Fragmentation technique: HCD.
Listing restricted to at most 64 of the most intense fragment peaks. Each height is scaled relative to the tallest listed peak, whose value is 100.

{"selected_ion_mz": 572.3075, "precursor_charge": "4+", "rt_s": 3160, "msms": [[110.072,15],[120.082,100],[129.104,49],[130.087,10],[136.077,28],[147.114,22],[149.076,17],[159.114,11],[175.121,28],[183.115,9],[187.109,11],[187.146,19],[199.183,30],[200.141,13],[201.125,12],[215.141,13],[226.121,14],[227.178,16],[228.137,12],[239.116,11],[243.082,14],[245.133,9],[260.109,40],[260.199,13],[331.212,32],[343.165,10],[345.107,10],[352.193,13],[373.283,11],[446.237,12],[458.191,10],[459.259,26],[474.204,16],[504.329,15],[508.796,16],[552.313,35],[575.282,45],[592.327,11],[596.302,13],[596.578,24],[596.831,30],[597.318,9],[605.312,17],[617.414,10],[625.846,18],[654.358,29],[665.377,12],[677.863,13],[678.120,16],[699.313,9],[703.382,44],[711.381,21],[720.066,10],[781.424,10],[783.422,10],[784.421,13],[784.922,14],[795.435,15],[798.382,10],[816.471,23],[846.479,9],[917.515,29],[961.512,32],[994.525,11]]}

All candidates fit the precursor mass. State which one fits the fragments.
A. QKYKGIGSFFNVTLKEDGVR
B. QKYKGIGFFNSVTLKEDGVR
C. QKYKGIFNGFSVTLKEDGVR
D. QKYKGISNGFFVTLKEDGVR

C, which is QKYKGIFNGFSVTLKEDGVR.

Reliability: 0.90
Peaks accounted for: {"120.082": "imm F", "575.282": "y5", "703.382": "y6", "552.313": "y10²⁺", "331.212": "y3", "917.515": "y8", "654.358": "y12²⁺", "136.077": "imm Y", "175.121": "y1", "459.259": "y8²⁺", "816.471": "y7", "711.381": "y13²⁺", "187.146": "int. TL-CO", "625.846": "y11²⁺", "508.796": "y9²⁺", "784.922": "y14²⁺", "215.141": "int. TL", "352.193": "y6²⁺", "446.237": "y4", "201.125": "int. VT", "187.109": "int. SV", "159.114": "int. SV-CO", "592.327": "b10²⁺", "720.066": "y19³⁺", "183.115": "int. VT-H2O"}